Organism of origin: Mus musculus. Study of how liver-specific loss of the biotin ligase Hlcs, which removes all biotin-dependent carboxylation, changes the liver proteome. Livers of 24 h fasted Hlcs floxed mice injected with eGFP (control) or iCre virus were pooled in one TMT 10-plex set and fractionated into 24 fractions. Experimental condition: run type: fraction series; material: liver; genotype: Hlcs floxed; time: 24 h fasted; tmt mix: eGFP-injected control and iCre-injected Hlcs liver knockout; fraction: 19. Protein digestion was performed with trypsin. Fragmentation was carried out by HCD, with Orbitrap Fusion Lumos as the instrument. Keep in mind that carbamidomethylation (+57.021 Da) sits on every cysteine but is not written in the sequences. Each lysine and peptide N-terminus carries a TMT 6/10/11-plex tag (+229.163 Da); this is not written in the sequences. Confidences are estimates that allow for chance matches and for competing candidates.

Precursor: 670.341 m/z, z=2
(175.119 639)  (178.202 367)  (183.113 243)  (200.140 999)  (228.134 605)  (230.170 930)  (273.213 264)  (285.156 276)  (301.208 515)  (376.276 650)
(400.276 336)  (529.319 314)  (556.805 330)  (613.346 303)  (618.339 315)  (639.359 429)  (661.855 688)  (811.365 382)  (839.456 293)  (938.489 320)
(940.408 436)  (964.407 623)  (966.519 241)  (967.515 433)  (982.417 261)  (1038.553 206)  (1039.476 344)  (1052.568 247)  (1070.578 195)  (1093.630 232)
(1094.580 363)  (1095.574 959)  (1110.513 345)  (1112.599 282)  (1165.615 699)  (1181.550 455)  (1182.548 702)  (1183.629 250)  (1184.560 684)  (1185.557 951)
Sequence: AVECCDK
Certainty: 0.98
Mods: only the fixed ones
Share of listed intensity explained: 26%
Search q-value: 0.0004
Source protein: Peptidyl-prolyl cis-trans isomerase FKBP5 (Fkbp5, Q64378)
Protein positions: 336-342
Taxon: Mus musculus
Precursor neutral mass: 1338.667 Da
Order taken from the database: C4-D6
Marked peaks: 230.170 is cleaved tag | 273.213 is a1 | 301.208 is b1 | 376.276 is y1 | 400.276 is b2 | 529.319 is b3 | 811.365 is y4 | 940.408 is y5 | 964.407 is b6 | 1039.476 is y6